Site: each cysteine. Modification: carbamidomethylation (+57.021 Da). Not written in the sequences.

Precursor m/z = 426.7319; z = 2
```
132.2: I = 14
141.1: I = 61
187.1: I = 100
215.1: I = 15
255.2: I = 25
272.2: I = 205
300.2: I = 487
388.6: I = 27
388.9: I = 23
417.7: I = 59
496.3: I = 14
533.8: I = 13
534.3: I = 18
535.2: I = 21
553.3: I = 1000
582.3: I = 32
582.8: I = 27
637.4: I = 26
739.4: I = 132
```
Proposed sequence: LWGTFTK 99%
Formula: C42H61N9O10
Bond coverage: 2 of 6
Taxon: Prymnesium parvum
Order not fixed by the main ion series: G3-K7
Peak identities: 553.3 [y5], 739.4 [y6], 300.2 [b2], 535.2 [y5-H2O], 272.2 [a2], 417.7 [prec-H2O++]

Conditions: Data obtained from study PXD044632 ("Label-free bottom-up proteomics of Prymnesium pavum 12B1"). Organism: Prymnesium parvum. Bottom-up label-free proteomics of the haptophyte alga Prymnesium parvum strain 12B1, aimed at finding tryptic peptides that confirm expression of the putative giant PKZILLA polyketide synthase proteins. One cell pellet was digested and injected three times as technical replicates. Experimental condition: strain: 12B1; material: lyophilized cell pellet; extract: tryptic peptides (urea/SDS lysate). The peptides result from digestion with trypsin. Instrument and fragmentation method: Orbitrap Fusion, CID. Fragment tolerance: 0.5 m/z.